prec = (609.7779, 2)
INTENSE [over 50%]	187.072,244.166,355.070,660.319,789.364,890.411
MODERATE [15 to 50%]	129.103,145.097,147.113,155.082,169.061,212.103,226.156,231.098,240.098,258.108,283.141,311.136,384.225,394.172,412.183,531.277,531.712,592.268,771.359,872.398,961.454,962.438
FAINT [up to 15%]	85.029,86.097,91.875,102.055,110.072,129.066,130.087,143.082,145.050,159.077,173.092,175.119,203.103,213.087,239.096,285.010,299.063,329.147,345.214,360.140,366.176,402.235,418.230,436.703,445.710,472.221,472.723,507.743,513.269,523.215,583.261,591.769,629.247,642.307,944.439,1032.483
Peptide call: EGAATEEEGTPK, probability 99%
Molecular formula: C49H79N13O23 | Monoisotopic mass: 1217.5412 Da | Mass error: +0.1 ppm | Termini: one end was not made by the enzyme | Order not shown by the fragments: E1-G2
Matched peaks: a1 = 102.055, internal GA = 129.066, y1-H2O = 129.103, y1-NH3 = 130.087, internal AA = 143.082, internal AT-CO = 145.097, y1 = 147.113, internal AT-H2O = 155.082, a2 = 159.077, b2-H2O = 169.061, internal AT = 173.092, b2 = 187.072, internal TE-CO = 203.103, internal TE-H2O = 213.087, y2-H2O = 226.156, internal TE = 231.098, b3-H2O = 240.098, y2 = 244.166, b3 = 258.108, b4-H2O = 311.136, b4 = 329.147, y3 = 345.214, internal TEE = 360.140, y4-H2O = 384.225, y4 = 402.235, b5-H2O = 412.183, y8-H2O²⁺ = 436.703, y8²⁺ = 445.710, y9-H2O²⁺ = 472.221, y10-H2O²⁺ = 507.743, y5-H2O = 513.269, y5 = 531.277, y6-H2O = 642.307, y6 = 660.319, y7-H2O = 771.359, y7 = 789.364, y8-H2O = 872.398, y8 = 890.411, y9 = 961.454, y10 = 1032.483

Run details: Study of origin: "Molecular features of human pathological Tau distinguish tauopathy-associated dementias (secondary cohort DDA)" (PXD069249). Material from Homo sapiens was analysed. Recorded for this sample: material: brain tissue, Brodmann area 39; extract: sarkosyl-insoluble fraction; clinical group: Pick's disease. The digesting enzyme was trypsin. Spectra were acquired by HCD fragmentation; the instrument was Q Exactive HF.